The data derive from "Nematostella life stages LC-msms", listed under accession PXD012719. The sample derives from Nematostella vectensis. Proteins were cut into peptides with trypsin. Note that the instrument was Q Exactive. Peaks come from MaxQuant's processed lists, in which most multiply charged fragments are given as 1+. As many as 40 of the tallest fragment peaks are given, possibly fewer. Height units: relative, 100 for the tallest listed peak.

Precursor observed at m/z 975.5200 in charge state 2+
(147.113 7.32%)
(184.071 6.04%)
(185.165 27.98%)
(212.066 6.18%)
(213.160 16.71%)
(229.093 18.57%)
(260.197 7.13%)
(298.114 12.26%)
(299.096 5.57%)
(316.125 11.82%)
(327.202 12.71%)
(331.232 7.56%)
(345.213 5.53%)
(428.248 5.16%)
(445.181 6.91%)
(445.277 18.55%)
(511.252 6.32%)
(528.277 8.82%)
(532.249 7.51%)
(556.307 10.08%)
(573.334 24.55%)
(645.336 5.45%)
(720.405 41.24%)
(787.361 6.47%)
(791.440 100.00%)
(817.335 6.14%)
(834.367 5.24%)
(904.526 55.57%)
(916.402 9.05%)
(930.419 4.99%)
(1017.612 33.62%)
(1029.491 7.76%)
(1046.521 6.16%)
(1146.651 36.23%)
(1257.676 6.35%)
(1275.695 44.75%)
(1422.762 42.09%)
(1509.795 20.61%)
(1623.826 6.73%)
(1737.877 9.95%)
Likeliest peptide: LVNNSFEELIAFQNALK
Confidence in the match: 0.99
Modifications: none | Elemental formula: C89H140N22O27 | Calculated monoisotopic mass: 1949.0258 Da | Precursor error: -0.2 ppm | Bond coverage: 15 of 16 | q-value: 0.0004 | Source protein: DNA replication licensing factor MCM3 (NEMVEDRAFT_v1g215383, A7SPE9) | Organism: Nematostella vectensis | Measured neutral mass: 1949.025 Da | Order not shown by the fragments: L1-V2
Labelled peaks: y1+ 147.113 | y2+ 260.197 | y3+ 331.232 | y4+ 445.277 | y5+ 573.334 | y6+ 720.405 | y7+ 791.440 | y8+ 904.526 | y9+ 1017.612 | y10+ 1146.651 | y11+ 1275.695 | y12+ 1422.762 | y13+ 1509.795 | y14+ 1623.826 | y15+ 1737.877 | b2+ 213.160 | b3+ 327.202 | b5+ 528.277 | b9+ 1046.521 | y4-NH3+ 428.248 | y5-NH3+ 556.307 | y11-H2O+ 1257.676 | b5-NH3+ 511.252 | b7-NH3+ 787.361 | b8-NH3+ 916.402 | b9-NH3+ 1029.491 | a2+ 185.165 | internal-NN 229.093 | internal-NNS-H2O 298.114 | internal-NNS 316.125